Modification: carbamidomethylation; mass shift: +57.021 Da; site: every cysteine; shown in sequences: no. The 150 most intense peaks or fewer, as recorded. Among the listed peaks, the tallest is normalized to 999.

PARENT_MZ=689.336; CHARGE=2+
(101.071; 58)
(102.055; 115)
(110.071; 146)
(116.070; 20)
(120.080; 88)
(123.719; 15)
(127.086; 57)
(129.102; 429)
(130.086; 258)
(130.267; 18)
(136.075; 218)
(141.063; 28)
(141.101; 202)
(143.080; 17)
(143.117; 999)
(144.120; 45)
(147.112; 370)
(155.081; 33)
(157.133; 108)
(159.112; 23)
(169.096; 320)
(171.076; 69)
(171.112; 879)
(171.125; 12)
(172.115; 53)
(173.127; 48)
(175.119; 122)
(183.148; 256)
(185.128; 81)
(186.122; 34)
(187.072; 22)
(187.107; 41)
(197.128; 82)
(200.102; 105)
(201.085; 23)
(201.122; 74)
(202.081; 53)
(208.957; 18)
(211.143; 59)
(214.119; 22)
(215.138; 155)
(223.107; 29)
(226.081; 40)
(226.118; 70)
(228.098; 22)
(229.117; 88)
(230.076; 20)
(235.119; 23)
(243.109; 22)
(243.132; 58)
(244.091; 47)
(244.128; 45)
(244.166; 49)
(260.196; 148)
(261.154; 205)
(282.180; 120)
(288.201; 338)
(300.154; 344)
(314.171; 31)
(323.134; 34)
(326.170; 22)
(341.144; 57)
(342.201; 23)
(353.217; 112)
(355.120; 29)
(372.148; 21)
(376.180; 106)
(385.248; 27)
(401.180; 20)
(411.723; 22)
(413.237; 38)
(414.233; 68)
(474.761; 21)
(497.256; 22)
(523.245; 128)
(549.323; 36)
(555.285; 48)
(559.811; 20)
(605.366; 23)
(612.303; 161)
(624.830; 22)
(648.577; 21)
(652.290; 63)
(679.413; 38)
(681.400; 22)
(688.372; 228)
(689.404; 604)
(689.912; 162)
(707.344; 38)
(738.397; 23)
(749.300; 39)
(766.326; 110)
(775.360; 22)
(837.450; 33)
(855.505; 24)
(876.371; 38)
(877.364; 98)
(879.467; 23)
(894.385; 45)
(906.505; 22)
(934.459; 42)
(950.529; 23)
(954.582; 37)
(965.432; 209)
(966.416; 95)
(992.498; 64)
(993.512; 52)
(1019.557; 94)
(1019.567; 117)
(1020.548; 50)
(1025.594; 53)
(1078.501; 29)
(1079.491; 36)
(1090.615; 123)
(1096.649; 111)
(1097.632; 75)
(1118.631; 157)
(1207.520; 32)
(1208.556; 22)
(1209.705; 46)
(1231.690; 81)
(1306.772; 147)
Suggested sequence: AVELAQNEFDNK
Certainty: 99%
Modifications: none
Backbone bonds with an ion: 10 of 11
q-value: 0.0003
Observed mass: 1376.657 Da
Residues the ladder does not order: A1-V2
Peak annotations: immonium Q at 101.071, immonium E at 102.055, immonium F at 120.080, y1-H2O at 129.102, y1-NH3 at 130.086, a2 at 143.117, a2 iso1 at 144.120, y1 at 147.112, b2 at 171.112, b2 iso1 at 172.115, y2-NH3 at 244.128, y2 at 261.154, b3 at 300.154, internal-ELA at 314.171, internal-VEL at 342.201, internal-QNE at 372.148, y3 at 376.180, b4 at 413.237, y4 at 523.245, y5 at 652.290, y6-NH3 at 749.300, y6 at 766.326, y7-H2O at 876.371, y7-NH3 at 877.364, y7 at 894.385, y8 at 965.432, y9 at 1078.501

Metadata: Proteins were digested with trypsin. For these measurements the instrument was Q Exactive. Fragment peaks have been charge-reduced to 1+ wherever their charge could be determined.